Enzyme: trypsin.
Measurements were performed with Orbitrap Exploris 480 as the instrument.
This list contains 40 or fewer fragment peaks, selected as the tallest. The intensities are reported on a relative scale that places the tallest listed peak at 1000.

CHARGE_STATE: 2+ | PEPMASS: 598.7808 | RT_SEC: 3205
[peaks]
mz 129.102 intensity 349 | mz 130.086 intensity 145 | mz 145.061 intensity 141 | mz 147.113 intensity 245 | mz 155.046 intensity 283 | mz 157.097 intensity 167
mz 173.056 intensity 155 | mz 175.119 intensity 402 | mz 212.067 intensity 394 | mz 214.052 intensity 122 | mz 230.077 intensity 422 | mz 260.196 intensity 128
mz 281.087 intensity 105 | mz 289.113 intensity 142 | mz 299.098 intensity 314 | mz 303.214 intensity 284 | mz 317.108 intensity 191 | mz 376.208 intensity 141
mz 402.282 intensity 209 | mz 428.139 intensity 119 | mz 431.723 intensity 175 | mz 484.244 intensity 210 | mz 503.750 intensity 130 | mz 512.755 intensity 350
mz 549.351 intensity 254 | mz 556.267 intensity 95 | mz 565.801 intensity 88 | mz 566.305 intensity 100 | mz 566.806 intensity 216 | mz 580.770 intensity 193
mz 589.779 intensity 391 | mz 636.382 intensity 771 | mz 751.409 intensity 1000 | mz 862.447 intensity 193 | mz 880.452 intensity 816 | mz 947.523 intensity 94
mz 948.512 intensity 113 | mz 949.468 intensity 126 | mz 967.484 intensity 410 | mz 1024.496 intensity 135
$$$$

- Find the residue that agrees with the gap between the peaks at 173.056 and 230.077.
  The distance between the peaks is 57.021, which fits the residue mass of glycine (G), 57.021.

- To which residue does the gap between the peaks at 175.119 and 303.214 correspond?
  Gap of 128.095 observed, consistent with residue mass 128.095 for lysine (K).

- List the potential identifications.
  (fo)-GSGSEDSFVKR
Certainty: 90%

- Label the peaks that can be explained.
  [(145.061, "a2"), (155.046, "b2-H2O"), (173.056, "b2"), (175.119, "y1"), (212.067, "b3-H2O"), (230.077, "b3"), (289.113, "a4"), (299.098, "b4-H2O"), (303.214, "y2"), (317.108, "b4"), (376.208, "y6(2+)"), (402.282, "y3"), (428.139, "b5-H2O"), (431.723, "y7-H2O(2+)"), (484.244, "y8(2+)"), (503.750, "y9-H2O(2+)"), (512.755, "y9(2+)"), (549.351, "y4"), (556.267, "y10(2+)"), (589.779, "precursor-H2O(2+)"), (636.382, "y5"), (751.409, "y6"), (862.447, "y7-H2O"), (880.452, "y7"), (949.468, "y8-H2O"), (967.484, "y8"), (1024.496, "y9")]

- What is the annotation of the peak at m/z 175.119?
  At m/z 175.119: y1, corresponding to the last residue (R), charge 1+.

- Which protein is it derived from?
  F(1)-ATPase inhibitor IF(1), mitochondrial (INH1, P01097), residues 32 to 42.